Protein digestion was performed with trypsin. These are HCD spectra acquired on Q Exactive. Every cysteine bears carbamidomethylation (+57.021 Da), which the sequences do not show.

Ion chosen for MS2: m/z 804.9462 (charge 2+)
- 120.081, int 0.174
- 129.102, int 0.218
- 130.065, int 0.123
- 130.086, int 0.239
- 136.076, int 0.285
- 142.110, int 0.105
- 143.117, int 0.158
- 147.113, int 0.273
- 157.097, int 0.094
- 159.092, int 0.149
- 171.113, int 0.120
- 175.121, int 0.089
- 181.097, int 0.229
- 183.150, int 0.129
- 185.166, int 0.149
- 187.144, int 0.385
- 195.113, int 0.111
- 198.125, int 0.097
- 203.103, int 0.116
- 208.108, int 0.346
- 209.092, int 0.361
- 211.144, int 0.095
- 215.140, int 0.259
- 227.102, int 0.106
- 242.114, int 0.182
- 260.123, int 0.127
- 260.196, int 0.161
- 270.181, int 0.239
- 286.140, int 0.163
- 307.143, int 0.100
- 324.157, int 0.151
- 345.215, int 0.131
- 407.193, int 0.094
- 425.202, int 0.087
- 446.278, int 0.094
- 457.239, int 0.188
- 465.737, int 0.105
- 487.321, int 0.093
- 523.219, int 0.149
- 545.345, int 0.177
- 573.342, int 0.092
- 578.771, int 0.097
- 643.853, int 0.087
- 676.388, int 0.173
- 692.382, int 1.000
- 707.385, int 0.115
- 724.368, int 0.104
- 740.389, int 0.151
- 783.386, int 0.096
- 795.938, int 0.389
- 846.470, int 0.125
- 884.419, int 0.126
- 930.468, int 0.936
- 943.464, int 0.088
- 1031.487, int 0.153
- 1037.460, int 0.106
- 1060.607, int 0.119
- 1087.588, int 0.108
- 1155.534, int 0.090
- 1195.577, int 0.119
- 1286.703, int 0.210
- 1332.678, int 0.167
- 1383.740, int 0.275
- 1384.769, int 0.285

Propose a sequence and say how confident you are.
QPPPETIMEVNLLK 0.99

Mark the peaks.
129.10 y1-H2O
130.09 y1-NH3
147.11 y1
198.13 a2
208.11 b2-H2O
209.09 b2-NH3
260.20 y2
324.16 int(PPE)
425.20 int(PPET)
487.32 y4
643.85 y11 2+
692.38 y12 2+
795.94 prec-H2O 2+
846.47 y7
1060.61 y9
1286.70 y11
1383.74 y12
Likely also present: IGDEYFTFITDCK, charge 2, m/z 804.87; its peaks: b2 171.11, b3 286.14, y2 307.14, y4 523.22, y7 884.42, y8 1031.49